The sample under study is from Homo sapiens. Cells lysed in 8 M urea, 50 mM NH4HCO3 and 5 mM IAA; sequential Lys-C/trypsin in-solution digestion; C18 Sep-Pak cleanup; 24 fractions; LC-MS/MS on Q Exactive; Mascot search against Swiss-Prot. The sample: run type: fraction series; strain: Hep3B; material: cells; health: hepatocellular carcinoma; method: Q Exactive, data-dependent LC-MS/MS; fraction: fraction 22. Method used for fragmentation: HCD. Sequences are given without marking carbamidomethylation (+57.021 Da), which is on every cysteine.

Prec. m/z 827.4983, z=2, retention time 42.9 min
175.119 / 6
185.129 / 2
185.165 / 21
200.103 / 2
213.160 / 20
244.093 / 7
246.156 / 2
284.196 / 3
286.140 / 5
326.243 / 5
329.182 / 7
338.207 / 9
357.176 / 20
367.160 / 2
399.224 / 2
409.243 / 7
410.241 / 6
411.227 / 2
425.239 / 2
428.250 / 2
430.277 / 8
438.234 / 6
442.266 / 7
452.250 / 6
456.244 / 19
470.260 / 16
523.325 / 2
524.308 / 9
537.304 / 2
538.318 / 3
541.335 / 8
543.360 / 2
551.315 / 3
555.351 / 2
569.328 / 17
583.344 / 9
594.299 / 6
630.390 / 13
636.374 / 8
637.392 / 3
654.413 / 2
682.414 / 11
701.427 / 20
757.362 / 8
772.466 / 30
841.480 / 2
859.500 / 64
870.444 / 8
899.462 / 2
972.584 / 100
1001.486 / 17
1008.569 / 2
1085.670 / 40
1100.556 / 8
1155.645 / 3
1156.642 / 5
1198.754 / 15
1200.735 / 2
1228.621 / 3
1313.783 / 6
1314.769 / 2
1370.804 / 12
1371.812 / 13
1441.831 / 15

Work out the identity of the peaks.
[(175.119, "y1"), (246.156, "y2"), (430.277, "y4"), (543.360, "y5"), (630.390, "y6"), (701.427, "y7"), (772.466, "y8"), (859.500, "y9"), (972.584, "y10"), (1085.670, "y11"), (1198.754, "y12"), (1313.783, "y13"), (1370.804, "y14"), (1441.831, "y15"), (213.160, "b2"), (284.196, "b3"), (456.244, "b5"), (569.328, "b6"), (682.414, "b7"), (841.480, "y9-H2O"), (438.234, "b5-H2O"), (551.315, "b6-H2O"), (185.165, "a2"), (428.250, "a5"), (541.335, "a6"), (185.129, "LA internal"), (244.093, "AGD internal"), (286.140, "GDL internal"), (357.176, "LAGD internal"), (399.224, "GDLI internal"), (1371.812, "y14 13C")]

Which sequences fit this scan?
VLAGDLILSAASIALAR, probability 99%

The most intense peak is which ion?
Peak at m/z 972.584, assigned y10: the last 10 residues (LSAASIALAR), charge 1+.

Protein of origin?
All trans-polyprenyl-diphosphate synthase PDSS1 (PDSS1, Q5T2R2), residues 205 to 221.

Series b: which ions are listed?
b2, b3, b5, b6 and b7.